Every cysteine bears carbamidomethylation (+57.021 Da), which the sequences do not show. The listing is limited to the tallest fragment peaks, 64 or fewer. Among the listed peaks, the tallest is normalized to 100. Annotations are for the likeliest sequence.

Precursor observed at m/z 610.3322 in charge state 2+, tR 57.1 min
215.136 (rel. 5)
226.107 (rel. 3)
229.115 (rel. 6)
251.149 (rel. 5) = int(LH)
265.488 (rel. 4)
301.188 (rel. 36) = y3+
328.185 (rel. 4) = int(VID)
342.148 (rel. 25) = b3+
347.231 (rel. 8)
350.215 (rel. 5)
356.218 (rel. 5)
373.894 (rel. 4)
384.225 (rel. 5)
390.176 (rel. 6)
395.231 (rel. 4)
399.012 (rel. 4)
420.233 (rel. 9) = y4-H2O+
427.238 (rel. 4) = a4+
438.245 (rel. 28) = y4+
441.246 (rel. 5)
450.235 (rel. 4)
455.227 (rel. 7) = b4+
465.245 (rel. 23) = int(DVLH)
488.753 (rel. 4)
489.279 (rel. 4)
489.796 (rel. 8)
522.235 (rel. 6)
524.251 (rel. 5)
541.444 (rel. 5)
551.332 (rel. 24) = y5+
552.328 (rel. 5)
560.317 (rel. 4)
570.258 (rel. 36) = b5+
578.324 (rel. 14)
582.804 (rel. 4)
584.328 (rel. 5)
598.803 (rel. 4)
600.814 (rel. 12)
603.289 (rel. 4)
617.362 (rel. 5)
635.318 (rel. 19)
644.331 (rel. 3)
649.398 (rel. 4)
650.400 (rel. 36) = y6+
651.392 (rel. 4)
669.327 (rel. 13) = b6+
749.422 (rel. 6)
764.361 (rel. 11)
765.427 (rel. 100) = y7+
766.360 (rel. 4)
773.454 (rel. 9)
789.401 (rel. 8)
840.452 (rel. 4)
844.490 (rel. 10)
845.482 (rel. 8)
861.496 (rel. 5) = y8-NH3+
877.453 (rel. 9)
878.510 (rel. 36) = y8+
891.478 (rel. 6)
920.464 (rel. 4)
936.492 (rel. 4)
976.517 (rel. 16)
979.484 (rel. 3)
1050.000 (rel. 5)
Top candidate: (pyro)-QMVIDVLHPGK 0.99
Modified residues: cyclisation to pyroglutamate on the N-terminus
Precursor error: +5.5 ppm
Explained intensity: 57%
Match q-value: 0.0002
Protein: Small ribosomal subunit protein eS24 (RPS24, P62847)
Location: 22-32
Protein's organism: Homo sapiens
Order not shown by the fragments: Q1-V3, P9-K11

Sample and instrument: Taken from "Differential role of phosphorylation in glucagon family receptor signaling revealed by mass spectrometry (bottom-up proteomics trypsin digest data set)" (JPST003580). Sample source (organism): Homo sapiens. Sample conditions: strain: FreeStyle 293-F; material: cells; treatment: biotinylated GCGR antagonist; dose: 1 µM; time: 10 min. Proteolytic enzyme: trypsin.